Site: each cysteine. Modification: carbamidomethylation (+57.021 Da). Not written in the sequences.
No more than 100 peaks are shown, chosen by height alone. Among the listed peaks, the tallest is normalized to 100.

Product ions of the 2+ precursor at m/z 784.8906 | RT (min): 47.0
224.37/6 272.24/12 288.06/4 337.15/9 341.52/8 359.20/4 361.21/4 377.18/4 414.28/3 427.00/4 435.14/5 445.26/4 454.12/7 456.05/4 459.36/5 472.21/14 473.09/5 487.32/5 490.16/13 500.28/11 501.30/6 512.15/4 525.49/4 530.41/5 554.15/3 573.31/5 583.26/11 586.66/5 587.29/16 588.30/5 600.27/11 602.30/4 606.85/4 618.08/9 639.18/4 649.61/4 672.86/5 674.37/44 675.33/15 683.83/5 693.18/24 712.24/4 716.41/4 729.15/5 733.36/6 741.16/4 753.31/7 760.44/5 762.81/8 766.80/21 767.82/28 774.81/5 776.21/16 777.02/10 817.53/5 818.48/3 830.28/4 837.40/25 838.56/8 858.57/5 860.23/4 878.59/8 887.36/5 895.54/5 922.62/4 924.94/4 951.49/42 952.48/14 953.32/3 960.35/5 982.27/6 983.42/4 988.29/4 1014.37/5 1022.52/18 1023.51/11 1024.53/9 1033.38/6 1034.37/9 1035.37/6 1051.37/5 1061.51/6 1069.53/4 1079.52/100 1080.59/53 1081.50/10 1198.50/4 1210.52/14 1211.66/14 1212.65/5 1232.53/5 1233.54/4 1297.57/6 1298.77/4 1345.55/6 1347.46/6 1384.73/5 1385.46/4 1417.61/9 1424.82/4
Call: ALSSMGANYSSYLAK(+6)
Chance of being right: 99%
Error: +1.2 ppm
Cleavages seen: 11 of 14
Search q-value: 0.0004
From protein: Troponin T, fast skeletal muscle (Tnnt3, Q9QZ47)
Residues: 160-174
Matched peaks: 272.24 b3, 337.15 y3, 359.20 b4, 472.21 b5-H2O, 473.09 b5-H2O+i, 490.16 b5, 500.28 y4, 587.29 y5, 588.30 y5+i, 600.27 b7-H2O, 674.37 y6, 675.33 y6+i, 837.40 y7, 838.56 y7+i, 951.49 y8, 952.48 y8+i, 1022.52 y9, 1023.51 y9+i, 1051.37 b11-H2O, 1061.51 y10-H2O, 1069.53 b11, 1079.52 y10, 1080.59 y10+i, 1210.52 y11, 1232.53 b12, 1233.54 b12+i, 1297.57 y12, 1298.77 y12+i, 1345.55 b13

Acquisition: The sample under study is from Mus musculus. Male mice were fed a heavy-lysine SILAC diet for 3-week pulses at different ages (weaning to 7 weeks, with or without a 3-week light chase; 12–15 weeks; 42–45 weeks). The study measured new protein incorporation into cartilage, bone, skin and plasma to follow proteome turnover during skeletal growth and ageing. Sample details: treatment: pulsed SILAC heavy lysine diet. For digestion, trypsin was used. Fragmentation method: CID. Low-resolution MS/MS; allow 0.5 m/z on fragment masses.